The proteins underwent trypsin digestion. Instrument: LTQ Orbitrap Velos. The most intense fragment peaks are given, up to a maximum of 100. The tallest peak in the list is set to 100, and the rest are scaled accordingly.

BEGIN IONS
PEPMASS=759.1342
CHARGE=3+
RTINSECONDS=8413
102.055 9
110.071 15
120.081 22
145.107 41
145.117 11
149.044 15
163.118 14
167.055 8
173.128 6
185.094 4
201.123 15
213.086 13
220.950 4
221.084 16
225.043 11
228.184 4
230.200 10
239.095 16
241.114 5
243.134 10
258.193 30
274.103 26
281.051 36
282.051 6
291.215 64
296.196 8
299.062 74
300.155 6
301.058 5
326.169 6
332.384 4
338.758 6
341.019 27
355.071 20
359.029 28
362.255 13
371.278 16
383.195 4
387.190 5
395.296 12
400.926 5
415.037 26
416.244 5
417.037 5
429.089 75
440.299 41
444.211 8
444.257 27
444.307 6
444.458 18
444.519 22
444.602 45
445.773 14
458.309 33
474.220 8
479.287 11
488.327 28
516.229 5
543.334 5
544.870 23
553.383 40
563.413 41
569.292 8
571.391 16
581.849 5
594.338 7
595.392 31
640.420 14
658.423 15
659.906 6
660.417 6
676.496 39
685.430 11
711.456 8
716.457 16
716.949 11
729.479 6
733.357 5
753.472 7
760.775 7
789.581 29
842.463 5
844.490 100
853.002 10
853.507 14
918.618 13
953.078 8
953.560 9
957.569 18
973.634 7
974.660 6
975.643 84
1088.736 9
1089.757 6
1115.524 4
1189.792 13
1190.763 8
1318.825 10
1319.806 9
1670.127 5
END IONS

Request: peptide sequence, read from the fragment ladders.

The precursor m/z of 759.1342 at charge 3+ translates to a neutral mass of 2274.381 Da.

The y-ion series, read from the C-terminus, with a start of 19.018 (water plus a proton):
y1 291.215: +272.197 = K(+144.10)
y2 563.413: +272.198 = K(+144.10)
y3 676.496: +113.083 = L/I
y4 789.581: +113.085 = L/I
y5 918.618: +129.037 = E
y6 975.643: +57.025 = G
y7 1088.736: +113.093 = L/I
y8 1189.792: +101.056 = T
y9 1318.825: +129.033 = E
MH+ exceeds the last y ion by 956.56, corresponding to a gap, not read here

b ladder, starting at 1.007 for a proton, read from the N-terminus:
b1 258.193: +257.186 = L/I with the terminal +144.10
b2 371.278: +113.085 = L/I
b3 458.309: +87.031 = S
b4 571.391: +113.082 = L/I
b5 658.423: +87.032 = S
b ion 844.490: +186.067 = maybe W, or A + D, or E + G; order not shown
b ion 957.569: +113.079 = L/I

Sequence with mass gaps: [+144.1021]-LLSLS[186.067]LETLGELLK[+144.1021]K[+144.1021]. I and L are not distinguished.

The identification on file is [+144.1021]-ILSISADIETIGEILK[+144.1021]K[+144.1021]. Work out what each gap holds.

AD weighs 186.064, for the gap of 186.067.
Whole peptide: calculated 2274.378 Da, measured 2274.381.

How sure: 99%
Labelled peaks: 291.215 -> y1+ +K[+144.1021], 563.413 -> y2+ +K[+144.1021], 676.496 -> y3+ +L, 338.758 -> y3++, 789.581 -> y4+ +I, 395.296 -> y4++, 918.618 -> y5+ +E, 975.643 -> y6+ +G, 488.327 -> y6++, 1088.736 -> y7+ +I, 544.870 -> y7++, 1189.792 -> y8+ +T, 595.392 -> y8++, 1318.825 -> y9+ +E, 659.906 -> y9++, 716.457 -> y10++ +I, 853.002 -> y13++ +SAD, 258.193 -> b1+ +[+144.1021]-I, 371.278 -> b2+ +L, 458.309 -> b3+ +S, 571.391 -> b4+ +I, 658.423 -> b5+ +S, 844.490 -> b7+ +AD, 957.569 -> b8+ +I, 440.299 -> b3-H2O+, 553.383 -> b4-H2O+, 640.420 -> b5-H2O+, 711.456 -> b6-H2O+, 230.200 -> a1+, 173.128 -> internal LS-CO, 201.123 -> internal LS, 243.134 -> internal IE, 274.103 -> internal SAD, 300.155 -> internal ADI, 387.190 -> internal ISAD, 102.055 -> immonium E, 145.107 -> tag ion, 660.417 -> y9++ isotope, 716.949 -> y10++ isotope, 853.507 -> y13++ isotope, 1089.757 -> y7+ isotope